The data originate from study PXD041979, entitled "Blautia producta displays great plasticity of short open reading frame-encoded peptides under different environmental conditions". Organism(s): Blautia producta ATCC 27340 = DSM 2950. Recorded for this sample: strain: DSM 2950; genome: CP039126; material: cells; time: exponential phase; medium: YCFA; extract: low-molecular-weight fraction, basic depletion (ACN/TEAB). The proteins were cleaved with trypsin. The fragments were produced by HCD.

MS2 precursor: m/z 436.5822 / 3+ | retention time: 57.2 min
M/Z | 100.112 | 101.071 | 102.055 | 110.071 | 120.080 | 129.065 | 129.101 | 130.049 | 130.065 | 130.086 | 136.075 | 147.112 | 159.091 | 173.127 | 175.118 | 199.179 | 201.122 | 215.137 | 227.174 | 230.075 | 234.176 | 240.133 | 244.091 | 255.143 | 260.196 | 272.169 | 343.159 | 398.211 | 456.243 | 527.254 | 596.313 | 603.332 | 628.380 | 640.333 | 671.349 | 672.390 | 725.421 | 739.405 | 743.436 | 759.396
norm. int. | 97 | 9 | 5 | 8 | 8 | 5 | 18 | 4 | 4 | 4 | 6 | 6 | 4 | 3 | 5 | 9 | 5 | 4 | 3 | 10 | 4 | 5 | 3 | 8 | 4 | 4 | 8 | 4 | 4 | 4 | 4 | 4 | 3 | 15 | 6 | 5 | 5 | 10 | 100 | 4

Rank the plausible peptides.
LIDNIVLENHK 99%

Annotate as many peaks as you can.
y1 147.112 | y3 398.211 | y4 527.254 | y5 640.333 | y6 739.405 | b2 227.174 | b4 456.243 | y1-18 129.101 | y1-17 130.086 | a2 199.179 | immonium E 102.055 | immonium H 110.071